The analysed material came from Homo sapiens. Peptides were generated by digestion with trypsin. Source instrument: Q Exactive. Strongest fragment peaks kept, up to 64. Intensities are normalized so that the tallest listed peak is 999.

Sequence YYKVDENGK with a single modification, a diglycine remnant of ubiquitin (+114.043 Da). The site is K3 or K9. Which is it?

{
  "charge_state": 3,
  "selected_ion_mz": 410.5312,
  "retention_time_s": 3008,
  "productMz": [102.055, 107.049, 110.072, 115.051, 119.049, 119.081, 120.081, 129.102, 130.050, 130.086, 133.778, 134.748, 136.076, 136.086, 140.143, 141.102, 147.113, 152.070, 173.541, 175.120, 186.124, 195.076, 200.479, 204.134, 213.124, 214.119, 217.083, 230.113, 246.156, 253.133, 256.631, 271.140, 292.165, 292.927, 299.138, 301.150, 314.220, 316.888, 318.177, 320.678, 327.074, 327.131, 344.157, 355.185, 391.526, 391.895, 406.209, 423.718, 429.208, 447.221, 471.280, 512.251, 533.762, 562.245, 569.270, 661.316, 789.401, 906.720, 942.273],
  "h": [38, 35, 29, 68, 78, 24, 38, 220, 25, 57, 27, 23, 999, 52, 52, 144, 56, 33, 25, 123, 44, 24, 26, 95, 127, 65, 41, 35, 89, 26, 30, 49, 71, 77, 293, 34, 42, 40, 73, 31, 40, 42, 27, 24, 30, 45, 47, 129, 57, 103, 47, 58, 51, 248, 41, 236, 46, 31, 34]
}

Localized to K3: YYK[GG]VDENGK. Supporting ion data: y4 at 447.221, y5 at 562.245 and y6 at 661.316. Fit: K3, not K9.

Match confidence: very strong
Ion assignments:
- imm. Y, 136.076
- a2, 299.138
- y5, 562.245
- y6, 661.316
- y1-H2O, 129.102
- y4, 447.221
- y2, 204.134
- y3, 318.177
- y1-NH3, 130.086
- y4-H2O, 429.208
- y1, 147.113
- y8^2, 533.762
- int. YK[GG], 406.209
- y2-H2O, 186.124
- b2, 327.131
- b3, 569.270
- imm. E, 102.055
- y3-NH3, 301.150